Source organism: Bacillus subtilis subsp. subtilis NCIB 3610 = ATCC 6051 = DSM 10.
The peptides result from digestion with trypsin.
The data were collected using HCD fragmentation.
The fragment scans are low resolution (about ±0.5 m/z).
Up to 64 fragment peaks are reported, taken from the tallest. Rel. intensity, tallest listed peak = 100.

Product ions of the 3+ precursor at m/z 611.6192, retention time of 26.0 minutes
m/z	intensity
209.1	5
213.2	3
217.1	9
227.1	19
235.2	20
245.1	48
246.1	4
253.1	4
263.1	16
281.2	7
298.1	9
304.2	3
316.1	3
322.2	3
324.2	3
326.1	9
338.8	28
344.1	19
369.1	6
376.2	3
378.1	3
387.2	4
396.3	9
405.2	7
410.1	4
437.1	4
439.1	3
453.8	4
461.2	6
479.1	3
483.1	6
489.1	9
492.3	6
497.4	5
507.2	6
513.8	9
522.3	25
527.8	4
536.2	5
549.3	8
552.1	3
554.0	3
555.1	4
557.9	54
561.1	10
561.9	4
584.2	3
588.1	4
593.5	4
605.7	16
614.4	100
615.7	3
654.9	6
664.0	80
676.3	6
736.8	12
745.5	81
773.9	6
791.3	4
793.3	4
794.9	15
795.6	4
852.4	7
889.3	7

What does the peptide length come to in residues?
15 residues.

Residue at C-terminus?
Arginine, written R.

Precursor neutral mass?
1831.836 Da, i.e. (m/z − 1.00728) × 3.

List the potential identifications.
EDVYVLAHDDDRTER
Match confidence: very high

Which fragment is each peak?
304.2 is y2 | 405.2 is y3 | 561.1 is y4 | 676.3 is y5 | 338.8 is y5^2 | 791.3 is y6 | 453.8 is y7^2 | 557.9 is y9^2 | 614.4 is y10^2 | 664.0 is y11^2 | 745.5 is y12^2 | 794.9 is y13^2 | 852.4 is y14^2 | 245.1 is b2 | 344.1 is b3 | 507.2 is b4 | 227.1 is b2-18 | 326.1 is b3-18 | 489.1 is b4-18 | 217.1 is a2 | 736.8 is y12-17^2 or y12-18^2 | 561.9 is y4+i

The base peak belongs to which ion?
Ion: y10^2. m/z: 614.4. Corresponds to the last 10 residues (LAHDDDRTER), charge 2+.